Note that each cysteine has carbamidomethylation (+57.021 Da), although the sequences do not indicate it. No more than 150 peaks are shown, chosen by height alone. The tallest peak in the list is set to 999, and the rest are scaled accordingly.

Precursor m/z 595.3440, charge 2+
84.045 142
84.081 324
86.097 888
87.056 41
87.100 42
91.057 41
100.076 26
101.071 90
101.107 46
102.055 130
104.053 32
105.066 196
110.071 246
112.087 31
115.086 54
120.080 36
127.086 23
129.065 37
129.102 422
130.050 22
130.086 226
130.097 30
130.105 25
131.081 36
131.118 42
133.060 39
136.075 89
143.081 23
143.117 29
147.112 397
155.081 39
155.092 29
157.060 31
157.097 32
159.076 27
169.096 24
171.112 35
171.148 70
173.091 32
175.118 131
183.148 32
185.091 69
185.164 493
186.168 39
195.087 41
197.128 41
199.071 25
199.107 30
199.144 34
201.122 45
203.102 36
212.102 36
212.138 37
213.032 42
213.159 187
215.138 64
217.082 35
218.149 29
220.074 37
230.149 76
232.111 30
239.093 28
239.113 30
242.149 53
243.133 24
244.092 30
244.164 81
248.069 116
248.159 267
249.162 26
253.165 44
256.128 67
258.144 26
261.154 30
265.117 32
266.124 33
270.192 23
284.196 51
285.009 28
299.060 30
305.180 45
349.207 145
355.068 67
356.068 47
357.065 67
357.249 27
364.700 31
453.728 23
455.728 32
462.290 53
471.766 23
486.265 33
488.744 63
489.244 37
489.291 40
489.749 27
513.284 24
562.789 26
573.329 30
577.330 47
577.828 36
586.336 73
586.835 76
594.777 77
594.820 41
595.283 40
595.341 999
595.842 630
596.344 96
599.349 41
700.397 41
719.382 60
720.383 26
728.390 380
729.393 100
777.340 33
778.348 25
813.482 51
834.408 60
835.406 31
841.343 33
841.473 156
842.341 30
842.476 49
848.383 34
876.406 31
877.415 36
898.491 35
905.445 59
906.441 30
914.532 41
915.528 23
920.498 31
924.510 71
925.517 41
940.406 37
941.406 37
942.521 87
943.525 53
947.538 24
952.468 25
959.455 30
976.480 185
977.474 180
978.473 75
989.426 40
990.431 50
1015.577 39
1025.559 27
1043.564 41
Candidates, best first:
1. LRSEIEITTK: high
Theoretical neutral mass: 1188.6714 Da; Error: +1.7 ppm; Explained intensity: 54%; Protein match: Periplakin (PPL, A0A671V0I1); Precursor neutral mass: 1188.673 Da; Order not shown by the fragments: L1-R2, S3-E4
Annotated peaks: precursor 2+ 595.34, imm(L/I) 86.10, precursor 2+ isotope 595.84, y1-H2O 129.10, y1 147.11, b6 728.39, imm(K-NH3) 84.08, y2 248.16, y1-NH3 130.09, b7 841.47, y3 349.21, imm(E-H2O) 84.05, imm(E) 102.06, b6 isotope 729.39, precursor 2+ 2nd isotope 596.34, b8 942.52, y2-H2O 230.15, precursor-H2O 2+ isotope 586.84, precursor-H2O 2+ 586.34, b8-H2O 924.51, y4 462.29, b8 isotope 943.53, a7 813.48, b7 isotope 842.48, imm(K) 101.11, b2-NH3 253.17, imm(L/I) isotope 87.10, b5 599.35, b9 1043.56, b8-H2O isotope 925.52, a8 914.53, a6 700.40, a9 1015.58, b4 486.27, b6 2+ 364.70, imm(R-NH3) 112.09, y8 920.50, b9-H2O 1025.56, y2 isotope 249.16, b9-H2O 2+ 513.28, a8 isotope 915.53, b8 2+ 471.77, b2 270.19
Probably co-isolated: LVAADTEWRK [z=2] - b2 213.16, b3 284.20, y3 489.29, y5 719.38, y6 834.41, y7 905.45, y8 976.48

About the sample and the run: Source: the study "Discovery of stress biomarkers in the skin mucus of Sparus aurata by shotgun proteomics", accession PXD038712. The sample was obtained from Sparus aurata. The sample: material: skin mucus; treatment: hypoxia. Protein digestion was performed with trypsin. Measurements were performed with Q Exactive as the instrument.